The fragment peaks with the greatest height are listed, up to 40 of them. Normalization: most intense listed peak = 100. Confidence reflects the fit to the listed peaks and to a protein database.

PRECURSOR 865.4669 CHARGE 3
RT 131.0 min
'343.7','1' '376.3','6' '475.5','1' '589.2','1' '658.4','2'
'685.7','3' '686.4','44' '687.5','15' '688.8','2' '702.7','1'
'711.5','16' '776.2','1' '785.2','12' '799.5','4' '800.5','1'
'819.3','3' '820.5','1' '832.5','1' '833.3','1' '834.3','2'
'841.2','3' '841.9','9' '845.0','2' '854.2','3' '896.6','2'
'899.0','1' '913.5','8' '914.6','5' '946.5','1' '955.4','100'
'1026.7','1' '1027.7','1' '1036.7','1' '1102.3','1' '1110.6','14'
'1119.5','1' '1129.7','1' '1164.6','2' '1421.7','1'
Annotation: 376.3 -> y1, 686.4 -> y4, 799.5 -> y5, 913.5 -> y6, 819.3 -> b5, 711.5 -> b10(2+), 785.2 -> b11(2+), 841.9 -> b12(2+), 955.4 -> b14(2+), 687.5 -> y4 iso1, 800.5 -> y5 iso1, 820.5 -> b5 iso1, 914.6 -> y6 iso1
Ranked matches: {"[TMT6plex]-TM[Oxidation]LEVSEEQEFINLPNVK[TMT6plex]": "firm, 99%"}
Formula: C109[13C]8H190N24[15N]2O37S
Calculated mass: 2593.3715 Da
Precursor error: +2.8 ppm
Bond coverage: 7 of 17
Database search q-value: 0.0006
Species: Paratrimastix pyriformis
Observed mass: 2593.379 Da
Order not fixed by the main ion series: T1-V5, S6-E10, P15-V17

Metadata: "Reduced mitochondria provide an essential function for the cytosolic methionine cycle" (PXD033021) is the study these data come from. Material from Paratrimastix pyriformis was analysed. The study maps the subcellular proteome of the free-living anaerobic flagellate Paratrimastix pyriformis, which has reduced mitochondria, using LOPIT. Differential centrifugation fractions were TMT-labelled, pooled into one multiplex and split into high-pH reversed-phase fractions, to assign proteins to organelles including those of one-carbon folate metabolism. Recorded for this sample: material: cells; tmt channels: differential centrifugation subcellular fractions (LOPIT). The proteins underwent trypsin digestion. Fragment spectra were generated by CID and measured on Orbitrap Fusion. Expect fragment mass errors of up to 0.5 m/z.